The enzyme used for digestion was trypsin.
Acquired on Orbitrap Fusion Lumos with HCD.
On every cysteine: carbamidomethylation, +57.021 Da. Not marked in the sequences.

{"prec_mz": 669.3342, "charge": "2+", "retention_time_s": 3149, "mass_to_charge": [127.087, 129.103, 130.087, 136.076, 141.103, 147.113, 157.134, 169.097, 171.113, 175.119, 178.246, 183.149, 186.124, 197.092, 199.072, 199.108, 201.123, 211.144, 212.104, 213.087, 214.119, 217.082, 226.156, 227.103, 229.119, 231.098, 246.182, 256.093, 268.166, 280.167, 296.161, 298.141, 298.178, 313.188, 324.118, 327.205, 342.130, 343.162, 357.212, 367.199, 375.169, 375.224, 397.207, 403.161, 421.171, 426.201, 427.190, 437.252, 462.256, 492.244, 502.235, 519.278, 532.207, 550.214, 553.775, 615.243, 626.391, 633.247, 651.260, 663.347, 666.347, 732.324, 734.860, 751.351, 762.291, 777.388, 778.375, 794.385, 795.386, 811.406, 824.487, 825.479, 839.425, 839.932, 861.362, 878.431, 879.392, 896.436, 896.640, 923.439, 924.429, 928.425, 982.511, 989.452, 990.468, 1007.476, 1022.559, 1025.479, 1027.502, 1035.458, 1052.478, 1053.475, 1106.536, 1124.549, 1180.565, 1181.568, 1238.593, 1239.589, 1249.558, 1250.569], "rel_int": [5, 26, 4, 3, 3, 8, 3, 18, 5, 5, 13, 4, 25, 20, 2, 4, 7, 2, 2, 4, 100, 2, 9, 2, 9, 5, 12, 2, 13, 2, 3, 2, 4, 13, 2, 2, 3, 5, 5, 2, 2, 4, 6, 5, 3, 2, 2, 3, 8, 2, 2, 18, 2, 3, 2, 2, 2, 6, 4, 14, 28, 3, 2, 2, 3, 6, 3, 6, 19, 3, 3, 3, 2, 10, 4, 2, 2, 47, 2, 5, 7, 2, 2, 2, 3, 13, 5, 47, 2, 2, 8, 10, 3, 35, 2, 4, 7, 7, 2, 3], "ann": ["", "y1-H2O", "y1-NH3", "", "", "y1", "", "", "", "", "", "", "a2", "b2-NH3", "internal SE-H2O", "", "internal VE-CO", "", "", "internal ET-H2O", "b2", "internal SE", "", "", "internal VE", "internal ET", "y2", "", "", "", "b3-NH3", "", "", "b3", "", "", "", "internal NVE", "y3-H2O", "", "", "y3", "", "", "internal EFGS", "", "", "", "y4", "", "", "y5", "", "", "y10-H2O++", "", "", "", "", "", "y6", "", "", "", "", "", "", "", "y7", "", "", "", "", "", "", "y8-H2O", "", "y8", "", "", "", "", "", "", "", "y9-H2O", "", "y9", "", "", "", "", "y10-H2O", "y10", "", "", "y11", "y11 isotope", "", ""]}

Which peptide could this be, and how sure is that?
VNVETEFGSEVK, almost certain

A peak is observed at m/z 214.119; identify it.
At m/z 214.119: b2, corresponding to the first 2 residues (VN), charge 1+.

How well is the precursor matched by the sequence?
The error is +2.1 ppm, given a calculated m/z of 669.3328.

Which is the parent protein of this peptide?
Glutamate synthase (NADPH) GltB2 subunit (Moth_1179, Q2RJ96), residues 102 to 113; number of other genes with the same peptide: 3.

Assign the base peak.
The annotation at m/z 214.119 is b2, which stands for the first 2 residues (VN), charge 1+.